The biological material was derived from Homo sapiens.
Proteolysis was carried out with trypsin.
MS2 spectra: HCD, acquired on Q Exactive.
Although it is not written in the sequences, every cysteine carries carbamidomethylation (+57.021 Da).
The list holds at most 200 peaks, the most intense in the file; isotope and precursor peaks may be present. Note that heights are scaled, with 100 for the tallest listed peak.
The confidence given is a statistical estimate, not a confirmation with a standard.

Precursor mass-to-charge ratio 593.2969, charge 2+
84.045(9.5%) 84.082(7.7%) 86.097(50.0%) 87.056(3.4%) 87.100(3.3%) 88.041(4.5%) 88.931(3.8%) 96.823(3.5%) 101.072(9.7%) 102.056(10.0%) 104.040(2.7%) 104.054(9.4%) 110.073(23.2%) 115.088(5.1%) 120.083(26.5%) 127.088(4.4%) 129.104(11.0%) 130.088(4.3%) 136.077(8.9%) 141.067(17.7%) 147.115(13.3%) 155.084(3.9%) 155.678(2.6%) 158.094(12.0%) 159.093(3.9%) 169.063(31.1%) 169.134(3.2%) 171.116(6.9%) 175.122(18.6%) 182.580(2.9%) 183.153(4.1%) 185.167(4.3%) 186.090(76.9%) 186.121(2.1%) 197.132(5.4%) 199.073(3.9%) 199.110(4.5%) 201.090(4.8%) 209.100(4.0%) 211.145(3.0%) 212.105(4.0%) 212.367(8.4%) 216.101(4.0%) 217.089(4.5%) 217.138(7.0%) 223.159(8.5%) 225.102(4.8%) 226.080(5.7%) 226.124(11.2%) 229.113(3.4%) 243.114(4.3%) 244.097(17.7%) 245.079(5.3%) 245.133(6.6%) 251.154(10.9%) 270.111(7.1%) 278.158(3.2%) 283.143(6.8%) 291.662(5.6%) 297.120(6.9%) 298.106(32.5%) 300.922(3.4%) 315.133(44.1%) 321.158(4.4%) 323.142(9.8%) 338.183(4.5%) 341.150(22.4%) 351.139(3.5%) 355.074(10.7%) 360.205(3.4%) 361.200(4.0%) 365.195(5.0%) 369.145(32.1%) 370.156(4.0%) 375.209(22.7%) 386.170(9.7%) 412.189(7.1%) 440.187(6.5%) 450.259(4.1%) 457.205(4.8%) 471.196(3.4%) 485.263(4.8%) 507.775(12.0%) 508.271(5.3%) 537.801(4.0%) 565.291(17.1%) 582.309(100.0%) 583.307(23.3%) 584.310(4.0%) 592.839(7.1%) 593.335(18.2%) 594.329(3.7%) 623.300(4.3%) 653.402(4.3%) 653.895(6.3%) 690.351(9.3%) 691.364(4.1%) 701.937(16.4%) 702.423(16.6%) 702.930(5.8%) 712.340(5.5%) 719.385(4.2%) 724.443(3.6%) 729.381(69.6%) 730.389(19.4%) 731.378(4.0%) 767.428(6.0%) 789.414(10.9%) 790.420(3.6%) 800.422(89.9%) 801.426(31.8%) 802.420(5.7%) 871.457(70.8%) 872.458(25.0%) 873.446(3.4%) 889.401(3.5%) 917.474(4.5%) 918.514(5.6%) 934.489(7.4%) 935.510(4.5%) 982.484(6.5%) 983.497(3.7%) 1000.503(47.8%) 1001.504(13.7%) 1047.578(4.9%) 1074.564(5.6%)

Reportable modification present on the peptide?
No.

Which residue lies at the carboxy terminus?
Arginine (R).

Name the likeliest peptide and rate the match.
ANEAAFPFYR (prob. 0.99)

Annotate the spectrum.
84.045 E-18 immonium; 87.056 N immonium; 102.056 E immonium; 120.083 F immonium; 136.077 Y immonium; 158.094 a2; 169.063 b2-17; 175.122 y1; 186.090 b2; 201.090 int EA; 216.101 int NE-28; 217.138 int FP-28; 244.097 int NE; 245.133 int FP; 297.120 b3-18; 298.106 b3-17; 315.133 b3; 321.158 y2-17; 338.183 y2; 365.195 y5^2; 369.145 b4-17; 386.170 b4; 440.187 b5-17; 457.205 b5; 485.263 y3; 565.291 y4-17; 582.309 y4; 583.307 y4 iso1; 584.310 y4 iso2; 729.381 y5; 730.389 y5 iso1; 800.422 y6; 801.426 y6 iso1; 871.457 y7; 872.458 y7 iso1; 982.484 y8-18; 1000.503 y8; 1001.504 y8 iso1

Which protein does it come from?
CCN family member 1 (CCN1, O00622), residues 362 to 371.

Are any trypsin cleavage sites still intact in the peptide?
No missed sites.

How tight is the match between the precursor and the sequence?
Theoretical m/z 593.2880; mass error +15.0 ppm.

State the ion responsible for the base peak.
What appears at m/z 582.309 is y4, namely the last 4 residues (PFYR), charge 1+.